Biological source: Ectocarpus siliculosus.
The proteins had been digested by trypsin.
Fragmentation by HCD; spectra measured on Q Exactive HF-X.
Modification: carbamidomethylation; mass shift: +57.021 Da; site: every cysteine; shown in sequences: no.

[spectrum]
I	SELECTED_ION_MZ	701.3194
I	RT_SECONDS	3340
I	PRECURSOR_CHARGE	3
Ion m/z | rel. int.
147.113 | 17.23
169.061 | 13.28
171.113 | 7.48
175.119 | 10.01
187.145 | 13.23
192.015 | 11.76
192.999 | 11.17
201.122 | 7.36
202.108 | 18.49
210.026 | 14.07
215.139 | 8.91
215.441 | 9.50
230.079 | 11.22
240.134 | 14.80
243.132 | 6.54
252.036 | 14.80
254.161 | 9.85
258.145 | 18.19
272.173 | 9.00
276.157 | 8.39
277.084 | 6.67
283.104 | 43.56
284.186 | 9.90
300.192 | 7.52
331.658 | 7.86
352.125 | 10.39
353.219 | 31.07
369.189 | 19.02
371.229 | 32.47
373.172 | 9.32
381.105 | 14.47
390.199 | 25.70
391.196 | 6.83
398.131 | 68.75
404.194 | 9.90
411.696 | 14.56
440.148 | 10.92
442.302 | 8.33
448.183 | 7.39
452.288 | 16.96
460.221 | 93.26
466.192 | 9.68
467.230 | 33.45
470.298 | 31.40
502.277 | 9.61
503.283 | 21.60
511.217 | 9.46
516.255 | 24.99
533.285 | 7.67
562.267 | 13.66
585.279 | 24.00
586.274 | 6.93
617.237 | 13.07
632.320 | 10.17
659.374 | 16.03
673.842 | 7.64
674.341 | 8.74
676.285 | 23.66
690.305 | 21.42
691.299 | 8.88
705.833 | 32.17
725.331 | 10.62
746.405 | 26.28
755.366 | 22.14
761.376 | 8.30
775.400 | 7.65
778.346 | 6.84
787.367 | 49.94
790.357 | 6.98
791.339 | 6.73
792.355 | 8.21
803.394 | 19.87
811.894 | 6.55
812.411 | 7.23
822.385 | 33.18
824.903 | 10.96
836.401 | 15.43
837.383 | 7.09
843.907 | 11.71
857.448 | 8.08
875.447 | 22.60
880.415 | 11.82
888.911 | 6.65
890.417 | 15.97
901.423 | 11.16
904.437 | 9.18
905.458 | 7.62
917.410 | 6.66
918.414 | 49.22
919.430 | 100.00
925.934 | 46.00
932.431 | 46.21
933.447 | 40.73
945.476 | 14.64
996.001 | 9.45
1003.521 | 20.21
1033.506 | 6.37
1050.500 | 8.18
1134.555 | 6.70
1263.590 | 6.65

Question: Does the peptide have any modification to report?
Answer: Yes. On the peptide: oxidation on M7.

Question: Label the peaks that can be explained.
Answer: 398.131 is b4-H2O; 787.367 is y13^2; 283.104 is b3-H2O; 705.833 is y12^2; 746.405 is y7; 390.199 is y3; 875.447 is y8; 755.366 is y13-CH4SO^2; 503.283 is y4; 258.145 is y2-H2O; 147.113 is y1; 659.374 is y6; 169.061 is b2-H2O; 843.907 is y14^2; 901.423 is y15^2; 440.148 is int YM[+15.9949]E; 632.320 is y11^2; 502.277 is y9^2; 511.217 is b5-H2O; 373.172 is y3-NH3; 276.157 is y2; 791.339 is b14-H2O^2

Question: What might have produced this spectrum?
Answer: EGNDLYM[+15.9949]EMKESGVINEK [0.85] / EGNDLYMEM[+15.9949]KESGVINEK [0.10]
These differ only in where the modification sits.